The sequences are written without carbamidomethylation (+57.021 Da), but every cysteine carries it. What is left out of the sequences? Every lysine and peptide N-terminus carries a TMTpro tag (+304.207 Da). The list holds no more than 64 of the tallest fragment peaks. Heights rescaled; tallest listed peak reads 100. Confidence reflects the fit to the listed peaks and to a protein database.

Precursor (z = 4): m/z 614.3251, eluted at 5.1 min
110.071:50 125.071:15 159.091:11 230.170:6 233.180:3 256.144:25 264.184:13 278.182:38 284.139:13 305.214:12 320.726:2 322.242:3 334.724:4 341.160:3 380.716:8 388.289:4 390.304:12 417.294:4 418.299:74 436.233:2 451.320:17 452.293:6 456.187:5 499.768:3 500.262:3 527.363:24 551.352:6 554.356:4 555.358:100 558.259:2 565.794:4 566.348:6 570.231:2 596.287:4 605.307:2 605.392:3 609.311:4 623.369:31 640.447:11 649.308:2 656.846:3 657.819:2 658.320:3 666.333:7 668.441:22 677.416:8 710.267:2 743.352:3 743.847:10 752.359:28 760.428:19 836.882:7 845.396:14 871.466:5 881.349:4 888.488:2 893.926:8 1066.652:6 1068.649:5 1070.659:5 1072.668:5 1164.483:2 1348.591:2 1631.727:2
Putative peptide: LHIPWGDNSNQQHGDK (99%)
PTMs: only the fixed ones; Theoretical neutral mass: 2453.2697 Da; Cleavages seen: 13 of 15; Protein: Guanine nucleotide-binding protein subunit alpha-13 (GNA13, Q14344); Precursor neutral mass: 2453.271 Da
Ion assignments: imm. H 110.071; imm. W 159.091; PW-CO internal 256.144; b2^2 278.182; PW internal 284.139; intact tag 305.214; b3^2 334.724; PWG internal 341.160; y4^2 380.716; a1 390.304; b1 418.299; y5-NH3^2 436.233; y1 451.320; PWGD internal 456.187; y6-H2O^2 499.768; y6-NH3^2 500.262; a2 527.363; b2 555.358; y7^2 565.794; y2 566.348; PWGDN internal 570.231; y13^3 596.287; y8^2 609.311; y3 623.369; a3 640.447; y9-NH3^2 657.819; y9-NH3^2 13C 658.320; y9^2 666.333; b3 668.441; y11-H2O^2 743.352; y11-NH3^2 743.847; y11^2 752.359; y4 760.428; y12-NH3^2 836.882; y12^2 845.396; y5-NH3 871.466; y5 888.488; y13^2 893.926

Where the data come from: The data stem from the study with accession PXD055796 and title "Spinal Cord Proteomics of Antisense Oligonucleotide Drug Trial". This one is from Homo sapiens. Recorded for this sample: run type: fraction series; material: spinal cord tissue; extract: high-pH reversed-phase peptide fraction; fraction: 06. Enzymatic digestion was performed using trypsin. The spectra come from Orbitrap Astral, and fragmentation was by HCD.